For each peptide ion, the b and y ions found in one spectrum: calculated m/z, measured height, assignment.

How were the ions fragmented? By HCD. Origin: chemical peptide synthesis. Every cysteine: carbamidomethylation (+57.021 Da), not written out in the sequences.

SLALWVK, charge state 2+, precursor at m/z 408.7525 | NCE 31
147.1128  140 [y1], 201.1234  260 [b2], 246.1812  222 [y2], 272.1605  81 [b3], 432.2605  182 [y3],
545.3446  152 [y4], 616.3817  1000 [y5], 729.4658  37 [y6]

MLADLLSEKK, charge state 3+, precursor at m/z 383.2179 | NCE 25
138.1075  17 [y2++], 147.1128  80 [y1], 202.6288  2 [y3++], 245.1318  189 [b2], 246.1448  62 [y4++],
275.2078  269 [y2], 302.6869  47 [y5++], 316.1689  26 [b3], 359.2289  227 [y6++], 404.2504  69 [y3],
416.7424  206 [y7++], 431.1959  180 [b4], 452.2609  999 [y8++], 491.2824  1000 [y4], 501.2704  3 [b9++],
508.8029  814 [y9++], 544.2800  87 [b5], 604.3665  437 [y5], 657.3640  7 [b6], 717.4505  227 [y6],
832.4775  354 [y7], 903.5146  150 [y8]

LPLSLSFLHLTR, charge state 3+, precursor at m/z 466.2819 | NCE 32
175.1190  105 [y1], 211.1441  462 [b2], 263.6584  301 [y4++], 276.1666  184 [y2], 320.2005  90 [y5++],
324.2282  19 [b3], 389.2507  425 [y3], 393.7347  124 [y6++], 411.2602  34 [b4], 437.2507  459 [y7++],
493.7927  271 [y8++], 504.7975  9 [b9++], 524.3442  5 [b5], 526.3096  814 [y4], 537.3087  1000 [y9++],
593.8508  412 [y10++], 611.3763  8 [b6], 639.3937  391 [y5], 642.3771  112 [y11++], 758.4447  25 [b7],
786.4621  306 [y6], 871.5287  5 [b8], 873.4941  775 [y7], 986.5782  160 [y8], 1073.6102  316 [y9],
1186.6942  53 [y10]

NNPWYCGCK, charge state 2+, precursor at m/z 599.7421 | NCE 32
147.1128  76 [y1], 229.0931  347 [b2], 307.1435  67 [y2], 326.1459  52 [b3], 364.1649  162 [y3],
437.1727  16 [y6++], 485.6991  737 [y7++], 524.1956  416 [y4], 542.7206  12 [y8++], 687.2589  733 [y5],
873.3382  439 [y6], 970.3910  1000 [y7], 1084.4338  7 [y8]

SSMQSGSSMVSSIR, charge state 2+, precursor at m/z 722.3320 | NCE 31
175.0713  70 [b2], 175.1190  80 [y1], 288.2030  23 [y2], 306.1118  41 [b3], 375.2350  62 [y3],
434.1704  61 [b4], 462.2671  257 [y4], 521.2025  50 [b5], 569.7797  45 [y11++], 578.2239  15 [b6],
635.2999  48 [y12++], 692.3760  118 [y6], 779.4080  225 [y7], 866.4400  179 [y8], 923.4615  562 [y9],
982.3969  7 [b10], 1010.4935  1000 [y10], 1138.5521  244 [y11], 1269.5925  35 [y12]